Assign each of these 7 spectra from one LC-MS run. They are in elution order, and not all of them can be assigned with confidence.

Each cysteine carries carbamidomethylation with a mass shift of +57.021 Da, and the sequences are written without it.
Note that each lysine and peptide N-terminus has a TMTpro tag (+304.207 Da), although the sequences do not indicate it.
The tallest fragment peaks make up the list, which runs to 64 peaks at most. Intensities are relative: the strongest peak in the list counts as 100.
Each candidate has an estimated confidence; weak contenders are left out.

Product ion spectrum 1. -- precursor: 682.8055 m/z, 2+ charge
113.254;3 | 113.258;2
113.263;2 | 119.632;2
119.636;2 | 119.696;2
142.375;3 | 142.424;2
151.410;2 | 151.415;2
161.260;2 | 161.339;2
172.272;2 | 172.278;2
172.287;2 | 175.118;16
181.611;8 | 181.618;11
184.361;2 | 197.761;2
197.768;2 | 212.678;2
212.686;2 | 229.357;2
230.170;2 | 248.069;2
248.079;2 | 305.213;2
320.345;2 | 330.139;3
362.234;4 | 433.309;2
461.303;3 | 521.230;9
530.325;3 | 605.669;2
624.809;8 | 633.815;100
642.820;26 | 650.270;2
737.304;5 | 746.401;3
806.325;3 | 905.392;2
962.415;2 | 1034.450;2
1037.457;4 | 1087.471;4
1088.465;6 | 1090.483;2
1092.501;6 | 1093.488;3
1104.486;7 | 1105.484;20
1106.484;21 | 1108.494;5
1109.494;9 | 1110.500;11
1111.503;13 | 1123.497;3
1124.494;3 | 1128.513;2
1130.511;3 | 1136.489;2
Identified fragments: y1 +R (175.118) | y5 (521.230) | y6 +E (650.270) | y7 +S (737.304) | b1 +G (362.234) | b2 +V (461.303) | y3-NH3 (330.139) | y8-H3PO4 (806.325) | y9-H3PO4 (905.392) | b3-H3PO4 (530.325) | b5-H3PO4 (746.401) | b9-H3PO4 (1092.501) | a2 (433.309) | prec-H3PO4++ (633.815) | tag ion (305.213)
Top candidate: GVS[+79.9663]SESSGDR (prob. 98%)
Elemental formula: C44[13C]7H87N14[15N]2O25P; Error: +1.7 ppm; Intensity explained: 42%; Bond coverage: 6 of 9; Source protein: Splicing factor 3B subunit 2 (SF3B2, Q13435); Neutral mass: 1363.596 Da; Order taken from the database: S6-D9

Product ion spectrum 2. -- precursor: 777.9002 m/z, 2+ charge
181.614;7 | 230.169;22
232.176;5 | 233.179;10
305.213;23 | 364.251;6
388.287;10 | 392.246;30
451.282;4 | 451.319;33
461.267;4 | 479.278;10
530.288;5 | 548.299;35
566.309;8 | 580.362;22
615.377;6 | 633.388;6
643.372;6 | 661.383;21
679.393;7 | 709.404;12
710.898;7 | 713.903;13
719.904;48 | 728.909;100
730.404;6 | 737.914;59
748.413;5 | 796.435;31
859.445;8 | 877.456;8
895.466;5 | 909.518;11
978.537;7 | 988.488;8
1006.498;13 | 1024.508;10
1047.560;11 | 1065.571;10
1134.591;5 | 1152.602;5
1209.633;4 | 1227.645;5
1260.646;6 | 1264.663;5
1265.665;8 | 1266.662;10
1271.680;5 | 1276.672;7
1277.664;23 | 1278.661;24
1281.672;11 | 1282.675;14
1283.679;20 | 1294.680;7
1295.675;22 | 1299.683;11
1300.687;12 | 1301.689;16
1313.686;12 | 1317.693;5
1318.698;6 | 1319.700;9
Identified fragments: y1 +K (451.319) | y2 +E (580.362) | y3 +E (709.404) | y4 +S (796.435) | y5 +I (909.518) | b1 +S (392.246) | b2 +S (479.278) | y6-H3PO4 (978.537) | y7-H3PO4 (1065.571) | b2-H2O (461.267) | b3-H3PO4 (548.299) | b4-H3PO4 (661.383) | b5-H3PO4 (748.413) | b6-H3PO4 (877.456) | b7-H3PO4 (1006.498) | a1 (364.251) | a2 (451.282) | prec-H3PO4++ (728.909) | tag ion (305.213)
Top candidate: SSS[+79.9663]ISEEK (prob. 75%); else SSSIS[+79.9663]EEK (prob. 20%)
Source protein: Apoptotic chromatin condensation inducer in the nucleus (ACIN1, Q9UKV3); Neutral mass: 1553.786 Da

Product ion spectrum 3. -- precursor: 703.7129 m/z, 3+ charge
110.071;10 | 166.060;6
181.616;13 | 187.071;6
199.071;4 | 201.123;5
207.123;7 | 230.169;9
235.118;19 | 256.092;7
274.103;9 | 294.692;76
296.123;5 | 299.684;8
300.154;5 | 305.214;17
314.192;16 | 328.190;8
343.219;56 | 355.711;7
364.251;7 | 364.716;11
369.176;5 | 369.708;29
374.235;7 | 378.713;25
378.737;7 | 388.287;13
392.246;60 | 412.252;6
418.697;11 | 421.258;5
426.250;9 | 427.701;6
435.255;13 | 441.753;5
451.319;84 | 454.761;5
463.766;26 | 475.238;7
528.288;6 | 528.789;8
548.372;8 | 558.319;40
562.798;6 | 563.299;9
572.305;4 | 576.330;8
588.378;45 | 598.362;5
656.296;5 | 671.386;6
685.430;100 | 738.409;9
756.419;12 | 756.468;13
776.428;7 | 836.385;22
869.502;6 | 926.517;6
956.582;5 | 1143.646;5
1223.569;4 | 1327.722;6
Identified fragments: y1 +K (451.319) | y2 +H (588.378) | y2++ (294.692) | y3 +P (685.430) | y3++ (343.219) | y4 +A (756.468) | y4++ (378.737) | y6 +SL (956.582) | b1 +S (392.246) | b3 +PS[+79.9663] (656.296) | b3-H3PO4 (558.319) | b5-H3PO4 (756.419) | b5-H2O (836.385) | b6-H3PO4 (869.502) | b7-H3PO4 (926.517) | a1 (364.251) | int. GE (187.071) | int. SL (201.123) | int. PH-CO (207.123) | int. PH (235.118) | int. GES-H2O (256.092) | int. GES (274.103) | int. LGE (300.154) | H immonium (110.071) | tag ion (305.214)
Top candidate: SPS[+79.9663]PTLGESLAPHK (prob. 90%); else S[+79.9663]PSPTLGESLAPHK (prob. 5%)
Elemental formula: C78[13C]14H152N19[15N]4O30P; Error: +0.2 ppm; Intensity explained: 64%; Bond coverage: 7 of 13; Source protein: Pleckstrin homology-like domain family B member 1 (PHLDB1, Q86UU1); Neutral mass: 2108.117 Da; Order taken from the database: P2-S3, P4-E8, S9-L10

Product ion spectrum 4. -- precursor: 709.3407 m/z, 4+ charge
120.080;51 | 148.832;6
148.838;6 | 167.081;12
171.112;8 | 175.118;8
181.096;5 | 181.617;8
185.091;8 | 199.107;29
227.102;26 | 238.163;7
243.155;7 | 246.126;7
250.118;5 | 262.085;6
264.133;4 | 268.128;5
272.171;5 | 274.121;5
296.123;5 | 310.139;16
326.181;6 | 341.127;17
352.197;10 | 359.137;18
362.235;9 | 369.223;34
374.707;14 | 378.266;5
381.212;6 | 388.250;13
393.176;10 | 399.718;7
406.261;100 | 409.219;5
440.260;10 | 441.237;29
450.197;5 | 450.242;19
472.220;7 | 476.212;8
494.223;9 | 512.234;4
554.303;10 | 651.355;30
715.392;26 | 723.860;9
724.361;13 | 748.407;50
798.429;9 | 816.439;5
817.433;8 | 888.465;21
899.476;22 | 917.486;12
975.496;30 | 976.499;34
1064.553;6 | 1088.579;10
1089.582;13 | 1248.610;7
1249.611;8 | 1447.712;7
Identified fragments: y1 +R (175.118) | y2 +P (272.171) | y3 +P (369.223) | y4 +A (440.260) | y5 +N (554.303) | y6 +P (651.355) | y6++ (326.181) | y7 +P (748.407) | y7++ (374.707) | b1 +T (406.261) | b4 +PPD (715.392) | b5 +T (816.439) | b6 +T (917.486) | b7 +F (1064.553) | y3-NH3 (352.197) | y8-H3PO4 (817.433) | y8-H3PO4++ (409.219) | y9-H3PO4 (888.465) | y10-H3PO4 (975.496) | y11-H3PO4 (1088.579) | y12-H3PO4 (1248.610) | y14-H3PO4++ (723.860) | b5-H2O (798.429) | b6-H2O (899.476) | a1 (378.266) | int. PT-CO (171.112) | int. PT-H2O (181.096) | int. PT (199.107) | int. PE (227.102) | int. CL-CO (246.126) | int. TC (262.085) | int. CL (274.121) | int. PPD (310.139) | int. PTC-H2O (341.127) | int. PTC (359.137) | int. PTCL (472.220) | int. PPDTT (512.234) | F immonium (120.080) | y14-H3PO4++ M+1 (724.361) | y10-H3PO4 M+1 (976.499) | y11-H3PO4 M+1 (1089.582) | y12-H3PO4 M+1 (1249.611)
Top candidate: TPPDTTFPEPTCLSAS[+79.9663]PPNAPPR (prob. 99%)
Elemental formula: C115[13C]7H190N29[15N]2O42PS; Error: +0.6 ppm; Intensity explained: 79%; Bond coverage: 12 of 22; Source protein: Rho GTPase-activating protein 10 (ARHGAP10, A1A4S6); Neutral mass: 2833.334 Da; Order taken from the database: P2-D4, P8-S16

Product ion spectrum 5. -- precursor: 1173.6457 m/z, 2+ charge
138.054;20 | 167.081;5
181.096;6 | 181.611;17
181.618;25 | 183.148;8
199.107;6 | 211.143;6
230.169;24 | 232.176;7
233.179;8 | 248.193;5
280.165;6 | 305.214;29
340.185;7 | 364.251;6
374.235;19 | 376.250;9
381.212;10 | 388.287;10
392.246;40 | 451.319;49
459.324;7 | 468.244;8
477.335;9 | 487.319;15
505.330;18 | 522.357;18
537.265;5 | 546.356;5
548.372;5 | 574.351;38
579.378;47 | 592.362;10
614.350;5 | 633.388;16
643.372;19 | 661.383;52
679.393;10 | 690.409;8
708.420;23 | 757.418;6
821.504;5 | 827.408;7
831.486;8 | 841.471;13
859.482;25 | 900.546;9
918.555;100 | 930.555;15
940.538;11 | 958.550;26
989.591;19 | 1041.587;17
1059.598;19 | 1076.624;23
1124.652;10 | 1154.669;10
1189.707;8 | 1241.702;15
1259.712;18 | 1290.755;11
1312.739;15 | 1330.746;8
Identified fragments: y1 +K (451.319) | y2 +A (522.357) | y3 +G (579.378) | y4 +E (708.420) | y5 +L (821.504) | y6 +P (918.555) | y7 +A (989.591) | y8 +S (1076.624) | y9 +L (1189.707) | y10 +T (1290.755) | b1 +S (392.246) | b2 +L (505.330) | b3 +S (592.362) | b4 +S (679.393) | y4-H2O (690.409) | y6-H2O (900.546) | b2-H2O (487.319) | b3-H2O (574.351) | b4-H2O (661.383) | b6-H3PO4 (859.482) | b7-H3PO4 (958.550) | b8-H3PO4 (1059.598) | b10-H3PO4 (1259.712) | b11-H3PO4 (1330.746) | a1 (364.251) | a2 (477.335) | prec-H3PO4++ (1124.652) | int. PL-CO (183.148) | int. PL (211.143) | int. PLE (340.185) | int. PLEGA (468.244) | tag ion (305.214)
Top candidate: SLSSPT[+79.9663]VTLSAPLEGAK (prob. 60%); else SLSS[+79.9663]PTVTLSAPLEGAK (prob. 35%)
Source protein: E3 ubiquitin-protein ligase NEDD4-like (NEDD4L, Q96PU5); Neutral mass: 2345.277 Da

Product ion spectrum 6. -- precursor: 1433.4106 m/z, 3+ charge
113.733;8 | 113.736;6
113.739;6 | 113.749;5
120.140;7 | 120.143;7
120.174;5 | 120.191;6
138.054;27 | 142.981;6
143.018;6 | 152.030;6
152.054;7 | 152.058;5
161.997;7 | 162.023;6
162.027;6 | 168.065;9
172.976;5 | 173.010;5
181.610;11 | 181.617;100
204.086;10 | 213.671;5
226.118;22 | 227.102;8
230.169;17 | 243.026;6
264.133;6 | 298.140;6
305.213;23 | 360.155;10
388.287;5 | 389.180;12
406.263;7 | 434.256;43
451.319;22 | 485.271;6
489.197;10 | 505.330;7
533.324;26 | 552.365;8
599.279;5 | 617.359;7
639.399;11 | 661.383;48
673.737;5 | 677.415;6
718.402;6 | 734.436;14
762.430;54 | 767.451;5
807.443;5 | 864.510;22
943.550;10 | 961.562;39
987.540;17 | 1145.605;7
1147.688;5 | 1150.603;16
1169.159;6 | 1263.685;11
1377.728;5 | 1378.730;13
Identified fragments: y1 +K (451.319) | y2 +T (552.365) | y3 +S (639.399) | y4 +Q (767.451) | y5 +P (864.510) | y6 +P (961.562) | b1 +E (434.256) | b2 +V (533.324) | b3 +Q (661.383) | b4 +T (762.430) | b6 +PQ (987.540) | b7 +Y (1150.603) | b8 +L (1263.685) | b9 +N (1377.728) | y6-H2O (943.550) | y8-H3PO4 (1145.605) | a1 (406.263) | a2 (505.330) | a4 (734.436) | int. PQ (226.118) | int. EP (227.102) | int. PEA (298.140) | int. PFD (360.155) | int. PQY (389.180) | int. PFDE (489.197) | tag ion (305.213)
Top candidate: EVQTPQYLNPFDEPEAFVTIKDS[+79.9663]PPQSTK (prob. 98%)
Elemental formula: C173[13C]21H301N38[15N]6O62P; Error: +1.9 ppm; Intensity explained: 56%; Bond coverage: 14 of 28; Source protein: EH domain-binding protein 1 (EHBP1, Q8NDI1); Neutral mass: 4297.210 Da; Order taken from the database: P5-Q6, P10-S23

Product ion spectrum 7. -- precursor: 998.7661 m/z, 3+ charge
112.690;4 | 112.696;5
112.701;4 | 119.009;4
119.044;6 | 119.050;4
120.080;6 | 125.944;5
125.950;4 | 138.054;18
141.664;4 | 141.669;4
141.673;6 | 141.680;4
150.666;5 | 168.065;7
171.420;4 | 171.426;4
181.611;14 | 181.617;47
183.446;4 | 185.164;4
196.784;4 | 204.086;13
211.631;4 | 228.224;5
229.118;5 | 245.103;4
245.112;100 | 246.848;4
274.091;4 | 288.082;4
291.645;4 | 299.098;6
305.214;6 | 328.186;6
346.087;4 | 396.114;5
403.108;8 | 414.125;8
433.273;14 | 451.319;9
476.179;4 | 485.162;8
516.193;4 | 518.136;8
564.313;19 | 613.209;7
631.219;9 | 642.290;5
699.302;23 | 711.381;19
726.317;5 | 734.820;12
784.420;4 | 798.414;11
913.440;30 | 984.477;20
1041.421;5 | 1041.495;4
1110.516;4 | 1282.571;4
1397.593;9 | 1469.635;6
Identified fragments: y2 +PE (245.112) | b1 +Q (433.273) | b2 +M (564.313) | b3 +F (711.381) | b4 +S (798.414) | b5 +D (913.440) | b6 +A (984.477) | b7 +G (1041.495) | b8-H3PO4 (1110.516) | b10-H3PO4 (1282.571) | b11-H3PO4 (1397.593) | int. LD (229.118) | int. GDD (288.082) | int. DLV (328.186) | int. DDD (346.087) | int. DGDD (403.108) | F immonium (120.080) | tag ion (305.214)
Top candidate: QMFSDAGS[+79.9663]GDDALDGDDDLVIDIPE (prob. 90%)
Elemental formula: C116[13C]7H190N27[15N]2O53PS; Error: +2.2 ppm; Intensity explained: 45%; Bond coverage: 8 of 24; Source protein: INO80 complex subunit E (INO80E, Q8NBZ0); Neutral mass: 2993.276 Da; Order taken from the database: S8-I23, P24-E25

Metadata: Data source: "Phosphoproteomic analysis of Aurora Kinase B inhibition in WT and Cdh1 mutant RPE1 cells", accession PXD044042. Biological source: Homo sapiens. Sample details: strain: RPE1; material: cells; tmt mix: wild type and Cdh1 mutant, barasertib and untreated. Proteins were cut into peptides with trypsin. The mass spectrometer used was Orbitrap Eclipse, with HCD as the fragmentation method.